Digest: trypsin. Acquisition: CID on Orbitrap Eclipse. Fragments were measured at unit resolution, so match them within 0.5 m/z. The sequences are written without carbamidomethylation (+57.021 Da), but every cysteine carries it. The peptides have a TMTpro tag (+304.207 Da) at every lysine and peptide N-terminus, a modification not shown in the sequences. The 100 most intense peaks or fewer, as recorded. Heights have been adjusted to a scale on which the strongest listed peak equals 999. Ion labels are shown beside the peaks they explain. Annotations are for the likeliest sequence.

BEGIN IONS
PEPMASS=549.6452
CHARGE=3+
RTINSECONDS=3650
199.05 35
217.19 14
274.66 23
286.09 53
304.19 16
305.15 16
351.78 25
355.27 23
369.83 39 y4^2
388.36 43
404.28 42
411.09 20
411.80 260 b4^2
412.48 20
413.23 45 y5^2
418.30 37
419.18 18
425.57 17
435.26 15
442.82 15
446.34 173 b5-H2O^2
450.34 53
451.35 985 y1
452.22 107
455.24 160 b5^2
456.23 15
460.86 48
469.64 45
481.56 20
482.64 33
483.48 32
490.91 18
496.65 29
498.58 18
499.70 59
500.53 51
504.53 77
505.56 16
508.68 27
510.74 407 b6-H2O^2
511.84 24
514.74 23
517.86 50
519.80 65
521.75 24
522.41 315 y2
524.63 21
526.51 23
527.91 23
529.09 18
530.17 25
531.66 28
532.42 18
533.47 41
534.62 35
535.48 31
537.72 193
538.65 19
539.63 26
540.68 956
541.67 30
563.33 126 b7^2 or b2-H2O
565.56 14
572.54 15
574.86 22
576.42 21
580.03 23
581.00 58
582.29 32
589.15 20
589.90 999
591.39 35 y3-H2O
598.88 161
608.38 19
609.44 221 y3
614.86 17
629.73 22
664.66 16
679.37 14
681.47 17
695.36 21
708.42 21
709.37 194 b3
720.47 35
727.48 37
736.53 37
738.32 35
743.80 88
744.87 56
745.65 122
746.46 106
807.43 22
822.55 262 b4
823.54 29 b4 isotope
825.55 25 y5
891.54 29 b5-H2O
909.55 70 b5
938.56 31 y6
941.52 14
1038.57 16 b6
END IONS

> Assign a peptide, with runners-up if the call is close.
FEQLSESAK - 0.99

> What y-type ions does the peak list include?
y1, y2, y3, y4, y5 and y6.

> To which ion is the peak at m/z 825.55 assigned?
The signal at m/z 825.55 corresponds to y5, namely the last 5 residues (SESAK), charge 1+.